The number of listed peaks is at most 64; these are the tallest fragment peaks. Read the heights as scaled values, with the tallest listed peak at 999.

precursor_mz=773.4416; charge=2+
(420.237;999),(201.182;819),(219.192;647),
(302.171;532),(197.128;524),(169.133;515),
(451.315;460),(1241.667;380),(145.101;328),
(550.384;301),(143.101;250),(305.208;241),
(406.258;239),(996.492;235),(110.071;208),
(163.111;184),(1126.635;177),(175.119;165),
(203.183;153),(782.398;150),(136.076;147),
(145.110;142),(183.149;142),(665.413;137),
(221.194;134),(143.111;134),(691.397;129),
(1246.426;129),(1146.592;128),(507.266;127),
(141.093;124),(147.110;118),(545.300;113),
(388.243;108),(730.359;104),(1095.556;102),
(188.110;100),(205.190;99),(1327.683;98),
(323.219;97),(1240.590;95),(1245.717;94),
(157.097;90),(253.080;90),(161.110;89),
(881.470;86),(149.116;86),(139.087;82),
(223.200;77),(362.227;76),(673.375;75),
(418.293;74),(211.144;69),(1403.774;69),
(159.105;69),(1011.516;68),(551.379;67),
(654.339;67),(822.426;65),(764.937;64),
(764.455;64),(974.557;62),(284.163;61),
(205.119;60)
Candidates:
1. [iTRAQ8plex]-N[Deamidated]SFQVDVK[iTRAQ8plex] [firm]
Modifications: an iTRAQ 8-plex tag on the N-terminus, deamidation on N1 and an iTRAQ 8-plex tag on K8; Chemical formula: C55[13C]14H112N16[15N]2O21; Cleavages seen: 7 of 7; Protein match: Beta-1,3-glucan binding protein (C7M84_011250, A0A423T1V1); Location: 710-717; Neutral mass: 1544.869 Da; Order not fixed by the main ion series: none
Peaks accounted for: 451.315 y1 +K[iTRAQ8plex], 550.384 y2 +V, 665.413 y3 +D, 1126.635 y7, 420.237 b1 +[iTRAQ8plex]-N[Deamidated], 507.266 b2 +S, 654.339 b3 +F, 782.398 b4 +Q, 881.470 b5 +V, 996.492 b6 +D, 1095.556 b7 +V, 764.937 parent-NH3++, 305.208 intact tag

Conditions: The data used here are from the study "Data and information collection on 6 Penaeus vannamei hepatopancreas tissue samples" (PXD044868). The biological source of the sample is Penaeus vannamei. Conditions of this sample: material: hepatopancreas; treatment: white spot syndrome virus infection; time: 12 h post infection. Proteins were proteolysed with trypsin. Run on Q Exactive HF.